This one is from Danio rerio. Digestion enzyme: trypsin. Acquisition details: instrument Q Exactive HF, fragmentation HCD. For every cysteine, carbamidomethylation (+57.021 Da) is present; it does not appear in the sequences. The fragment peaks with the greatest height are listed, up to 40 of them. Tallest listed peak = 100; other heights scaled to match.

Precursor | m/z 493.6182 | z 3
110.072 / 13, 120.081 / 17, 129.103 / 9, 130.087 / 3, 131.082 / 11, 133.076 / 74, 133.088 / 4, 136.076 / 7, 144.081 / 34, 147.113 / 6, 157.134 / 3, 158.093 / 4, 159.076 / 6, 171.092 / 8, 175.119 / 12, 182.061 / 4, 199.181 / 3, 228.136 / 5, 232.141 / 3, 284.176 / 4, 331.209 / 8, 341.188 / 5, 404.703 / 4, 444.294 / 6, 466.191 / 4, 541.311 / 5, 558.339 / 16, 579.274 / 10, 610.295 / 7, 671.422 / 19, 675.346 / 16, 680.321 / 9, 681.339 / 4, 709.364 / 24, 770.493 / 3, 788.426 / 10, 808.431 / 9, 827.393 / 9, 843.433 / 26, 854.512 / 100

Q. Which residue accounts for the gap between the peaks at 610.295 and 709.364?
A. Gap 99.069: valine (V), residue mass 99.068.

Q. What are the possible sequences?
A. AISHSNVVINLVGR, 0.99

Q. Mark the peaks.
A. 709.364 (b7), 671.422 (y6), 558.339 (y5), 110.072 (imm H), 175.119 (y1), 808.431 (b8), 331.209 (y3), 610.295 (b6), 444.294 (y4), 541.311 (y5-NH3), 158.093 (y1-NH3), 157.134 (a2), 232.141 (y2), 770.493 (y7)

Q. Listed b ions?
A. b6, b7 and b8.

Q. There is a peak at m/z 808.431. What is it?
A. Ion: b8. m/z: 808.431. Corresponds to the first 8 residues (AISHSNVV), charge 1+.

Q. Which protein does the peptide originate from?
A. NADH dehydrogenase [ubiquinone] 1 alpha subcomplex subunit 9, mitochondrial (ndufa9a, A8E515), residues 121 to 134.

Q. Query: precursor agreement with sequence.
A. Against the calculated m/z of 493.6194, the error is -2.5 ppm.